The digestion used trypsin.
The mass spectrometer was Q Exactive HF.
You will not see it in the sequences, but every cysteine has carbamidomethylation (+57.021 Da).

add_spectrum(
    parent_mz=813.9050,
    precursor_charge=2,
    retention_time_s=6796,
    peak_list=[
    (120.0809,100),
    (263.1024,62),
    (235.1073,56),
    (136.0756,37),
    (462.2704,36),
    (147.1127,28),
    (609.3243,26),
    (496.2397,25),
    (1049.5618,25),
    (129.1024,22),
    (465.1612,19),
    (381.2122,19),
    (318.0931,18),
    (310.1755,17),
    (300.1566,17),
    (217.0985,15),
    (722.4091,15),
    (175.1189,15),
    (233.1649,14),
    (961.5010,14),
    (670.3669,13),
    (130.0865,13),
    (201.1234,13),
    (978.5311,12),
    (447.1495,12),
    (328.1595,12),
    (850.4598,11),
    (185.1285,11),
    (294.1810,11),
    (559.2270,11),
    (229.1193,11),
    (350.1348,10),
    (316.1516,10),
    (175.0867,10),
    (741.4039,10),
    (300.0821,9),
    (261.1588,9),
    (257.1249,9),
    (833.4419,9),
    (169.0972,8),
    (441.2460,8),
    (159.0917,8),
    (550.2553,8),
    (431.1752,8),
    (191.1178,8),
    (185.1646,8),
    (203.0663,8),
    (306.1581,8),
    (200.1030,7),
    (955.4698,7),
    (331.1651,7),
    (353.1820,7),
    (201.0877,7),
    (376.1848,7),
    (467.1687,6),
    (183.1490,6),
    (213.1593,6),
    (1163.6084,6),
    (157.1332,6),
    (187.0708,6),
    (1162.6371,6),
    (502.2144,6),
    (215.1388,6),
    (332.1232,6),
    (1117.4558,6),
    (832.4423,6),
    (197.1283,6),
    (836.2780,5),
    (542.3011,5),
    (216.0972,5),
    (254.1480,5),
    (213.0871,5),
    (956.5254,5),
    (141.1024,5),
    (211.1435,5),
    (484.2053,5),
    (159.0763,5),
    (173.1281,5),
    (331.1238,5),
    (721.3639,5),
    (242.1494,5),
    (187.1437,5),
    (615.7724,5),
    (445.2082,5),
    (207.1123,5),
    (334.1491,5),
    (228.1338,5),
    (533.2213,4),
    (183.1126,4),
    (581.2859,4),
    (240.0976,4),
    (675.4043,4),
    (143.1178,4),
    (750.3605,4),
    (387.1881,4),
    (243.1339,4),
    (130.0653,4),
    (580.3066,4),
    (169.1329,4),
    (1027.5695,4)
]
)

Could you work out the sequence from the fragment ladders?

Precursor m/z 813.9050, charge 2+, neutral mass 1625.795 Da.

Starting from water plus a proton (19.018), the y series reads from the C-terminus:
y1 147.1127: +128.0949 = K
y2 310.1755: +163.0628 = Y
y3 381.2122: +71.0367 = A
y4 496.2397: +115.0275 = D
y5 609.3243: +113.0846 = L/I
y6 722.4091: +113.0848 = L/I
y7 850.4598: +128.0507 = Q
y8 978.5311: +128.0713 = Q
y9 1049.5618: +71.0307 = A
y10 1162.6371: +113.0753 = L/I
MH+ minus the last y ion: 464.17 = an unassigned stretch

The b series is read from the N-terminus and starts from a proton (1.007):
b2 263.1024: +262.0951 = a gap that could be D + F, or M + M
b3 350.1348: +87.0324 = S
b4 465.1612: +115.0264 = D

These steps get as far as (262.0951 Da)SDLAQQLLDAYK, leaving the gaps open. Read L as L or I.

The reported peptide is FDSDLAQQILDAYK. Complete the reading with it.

- FD: calculated 262.095, observed 262.0951
Its calculated mass is 1625.794 Da, and the precursor gives 1625.795.

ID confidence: very strong, 99%
Fragment assignments:
* 120.0809 = immonium F
* 129.1024 = y1-H2O
* 130.0865 = y1-NH3
* 136.0756 = immonium Y
* 147.1127 = y1
* 157.1332 = internal LA-CO
* 159.0763 = internal DA-CO
* 185.1285 = internal LA
* 187.0708 = internal DA
* 200.1030 = internal AQ
* 201.1234 = internal DL-CO
* 203.0663 = internal DS
* 229.1193 = internal DL
* 235.1073 = a2
* 242.1494 = internal QI
* 257.1249 = internal QQ
* 263.1024 = b2
* 300.0821 = internal DSD-H2O
* 300.1566 = internal DLA
* 310.1755 = y2
* 316.1516 = internal SDL
* 318.0931 = internal DSD
* 328.1595 = internal AQQ
* 332.1232 = b3-H2O
* 350.1348 = b3
* 381.2122 = y3
* 387.1881 = internal SDLA
* 431.1752 = internal DSDL
* 441.2460 = internal LAQQ
* 447.1495 = b4-H2O
* 465.1612 = b4
* 496.2397 = y4
* 609.3243 = y5
* 722.4091 = y6
* 833.4419 = y7-NH3
* 850.4598 = y7
* 961.5010 = y8-NH3
* 978.5311 = y8
* 1049.5618 = y9
* 1162.6371 = y10